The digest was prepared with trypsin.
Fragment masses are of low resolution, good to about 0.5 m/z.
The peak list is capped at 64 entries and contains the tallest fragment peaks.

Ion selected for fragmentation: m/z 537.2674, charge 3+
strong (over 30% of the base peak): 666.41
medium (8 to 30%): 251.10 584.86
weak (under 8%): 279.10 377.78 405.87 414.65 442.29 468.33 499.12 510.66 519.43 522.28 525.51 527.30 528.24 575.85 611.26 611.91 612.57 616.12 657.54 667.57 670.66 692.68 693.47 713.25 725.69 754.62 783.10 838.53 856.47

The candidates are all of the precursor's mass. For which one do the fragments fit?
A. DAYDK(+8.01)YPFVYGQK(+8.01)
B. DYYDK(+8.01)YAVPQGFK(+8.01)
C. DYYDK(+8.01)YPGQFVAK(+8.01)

Answer C: DYYDK(+8.01)YPGQFVAK(+8.01).

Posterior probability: 99%
Identified fragments: y6 = 657.54; y7 = 754.62; y7²⁺ = 377.78; y10²⁺ = 584.86; y11²⁺ = 666.41; b2 = 279.10; b6 = 856.47; a2 = 251.10